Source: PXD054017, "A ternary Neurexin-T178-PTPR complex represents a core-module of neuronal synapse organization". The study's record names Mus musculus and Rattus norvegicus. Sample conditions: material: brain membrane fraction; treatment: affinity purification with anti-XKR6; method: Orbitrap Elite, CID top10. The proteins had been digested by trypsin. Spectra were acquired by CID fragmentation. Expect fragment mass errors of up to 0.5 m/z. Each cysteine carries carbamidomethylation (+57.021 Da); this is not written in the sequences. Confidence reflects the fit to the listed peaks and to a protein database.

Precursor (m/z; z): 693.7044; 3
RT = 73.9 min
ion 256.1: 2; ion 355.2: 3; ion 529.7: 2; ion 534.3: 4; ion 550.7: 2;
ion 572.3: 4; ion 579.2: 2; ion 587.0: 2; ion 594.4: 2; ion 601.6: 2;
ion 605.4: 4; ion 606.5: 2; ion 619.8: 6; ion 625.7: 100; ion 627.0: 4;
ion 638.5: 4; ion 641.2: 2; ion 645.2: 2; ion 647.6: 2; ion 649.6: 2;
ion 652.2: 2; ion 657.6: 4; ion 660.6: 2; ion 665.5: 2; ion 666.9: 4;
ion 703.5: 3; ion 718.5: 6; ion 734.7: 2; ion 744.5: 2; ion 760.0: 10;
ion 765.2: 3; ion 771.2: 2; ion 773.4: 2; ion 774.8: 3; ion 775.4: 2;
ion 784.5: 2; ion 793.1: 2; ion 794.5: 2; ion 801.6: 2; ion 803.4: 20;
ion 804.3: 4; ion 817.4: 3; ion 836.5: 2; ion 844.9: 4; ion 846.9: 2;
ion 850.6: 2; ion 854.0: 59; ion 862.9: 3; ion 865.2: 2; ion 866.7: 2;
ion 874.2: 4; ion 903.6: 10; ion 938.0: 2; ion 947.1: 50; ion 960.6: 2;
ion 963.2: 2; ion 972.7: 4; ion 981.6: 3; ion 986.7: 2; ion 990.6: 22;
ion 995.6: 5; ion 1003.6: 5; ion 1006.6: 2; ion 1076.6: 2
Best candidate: VSSVTSLMSLAWVLASYHK, firm, 99%
Calculated monoisotopic mass: 2078.0870 Da
Cleavages seen: 12 of 18
Observed mass: 2078.091 Da
Stretches of unproven order: M8-A11, S16-K19
Peak assignments: 355.2 -> b4-H2O, 534.3 -> y4, 605.4 -> y5, 606.5 -> y5 13C, 703.5 -> y12^2, 718.5 -> y6, 760.0 -> y13^2, 803.4 -> y14^2, 817.4 -> y7, 854.0 -> y15^2, 903.6 -> y16^2, 947.1 -> y17^2, 990.6 -> y18^2, 1003.6 -> y8